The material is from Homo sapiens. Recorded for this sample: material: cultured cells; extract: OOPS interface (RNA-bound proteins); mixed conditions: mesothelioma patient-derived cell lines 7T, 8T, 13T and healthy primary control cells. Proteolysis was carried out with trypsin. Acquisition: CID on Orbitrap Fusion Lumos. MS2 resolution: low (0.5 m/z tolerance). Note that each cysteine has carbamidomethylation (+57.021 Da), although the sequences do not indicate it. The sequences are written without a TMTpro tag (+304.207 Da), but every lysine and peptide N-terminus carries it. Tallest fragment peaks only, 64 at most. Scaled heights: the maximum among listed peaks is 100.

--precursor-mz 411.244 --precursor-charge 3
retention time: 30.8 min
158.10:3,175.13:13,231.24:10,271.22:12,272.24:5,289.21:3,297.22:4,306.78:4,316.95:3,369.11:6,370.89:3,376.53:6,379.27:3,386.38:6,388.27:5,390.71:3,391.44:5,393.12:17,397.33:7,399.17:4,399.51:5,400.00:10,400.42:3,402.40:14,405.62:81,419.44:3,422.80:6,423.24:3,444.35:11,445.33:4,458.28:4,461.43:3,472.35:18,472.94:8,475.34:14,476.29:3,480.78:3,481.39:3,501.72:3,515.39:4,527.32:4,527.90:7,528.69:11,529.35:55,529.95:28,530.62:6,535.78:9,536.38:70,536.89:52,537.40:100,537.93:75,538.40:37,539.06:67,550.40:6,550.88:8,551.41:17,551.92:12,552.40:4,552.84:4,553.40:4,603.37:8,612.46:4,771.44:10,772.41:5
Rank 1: RPAQSVNR (very high)
Mods: only the fixed ones
Formula: C45[13C]7H91N17[15N]2O15
Source protein: THO complex subunit 4 (ALYREF, Q86V81)
Location: 190-197
Neutral mass: 1230.710 Da
Annotation: {"175.13": "y1 +R", "289.21": "y2 +N", "388.27": "y3 +V", "475.34": "y4 +S", "603.37": "y5 +Q", "771.44": "y7 +PA", "386.38": "y7²⁺", "461.43": "b1 +R", "231.24": "b1²⁺", "379.27": "b4²⁺ +PAQ", "422.80": "b5²⁺ +S", "472.35": "b6²⁺ +V", "529.35": "b7²⁺ +N", "271.22": "y2-H2O", "612.46": "b3-NH3", "405.62": "parent-H2O³⁺", "476.29": "y4 iso1", "772.41": "y7 iso1"}